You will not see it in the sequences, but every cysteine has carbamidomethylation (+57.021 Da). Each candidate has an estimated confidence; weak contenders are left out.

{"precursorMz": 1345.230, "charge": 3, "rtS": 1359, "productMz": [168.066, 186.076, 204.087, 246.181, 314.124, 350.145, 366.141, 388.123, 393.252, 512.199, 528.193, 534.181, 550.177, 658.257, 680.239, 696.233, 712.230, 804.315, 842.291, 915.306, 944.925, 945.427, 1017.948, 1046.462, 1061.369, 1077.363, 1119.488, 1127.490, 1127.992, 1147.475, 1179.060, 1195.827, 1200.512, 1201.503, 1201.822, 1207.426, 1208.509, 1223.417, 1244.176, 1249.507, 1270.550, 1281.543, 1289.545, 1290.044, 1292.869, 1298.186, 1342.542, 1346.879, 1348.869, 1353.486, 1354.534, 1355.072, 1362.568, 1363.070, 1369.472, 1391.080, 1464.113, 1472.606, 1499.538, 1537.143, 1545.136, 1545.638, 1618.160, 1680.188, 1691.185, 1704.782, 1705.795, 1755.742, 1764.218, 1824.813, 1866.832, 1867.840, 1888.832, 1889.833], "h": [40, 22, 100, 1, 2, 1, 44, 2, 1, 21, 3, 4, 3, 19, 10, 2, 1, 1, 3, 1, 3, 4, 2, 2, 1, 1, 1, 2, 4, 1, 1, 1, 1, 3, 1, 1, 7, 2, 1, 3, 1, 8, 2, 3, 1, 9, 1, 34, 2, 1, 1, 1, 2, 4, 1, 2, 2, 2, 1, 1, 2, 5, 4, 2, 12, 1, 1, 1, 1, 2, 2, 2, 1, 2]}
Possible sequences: no peptide assigned
Precursor neutral mass: 4032.668 Da

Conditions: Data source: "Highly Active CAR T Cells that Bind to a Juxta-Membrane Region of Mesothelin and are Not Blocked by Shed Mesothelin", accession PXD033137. Sampled organism(s): Homo sapiens. Sample conditions: extract: anti-MSLN affinity-purified shed MSLN, trypsin digest; fraction: fraction 4. Digestion protease: trypsin. Instrument of acquisition: Orbitrap Fusion.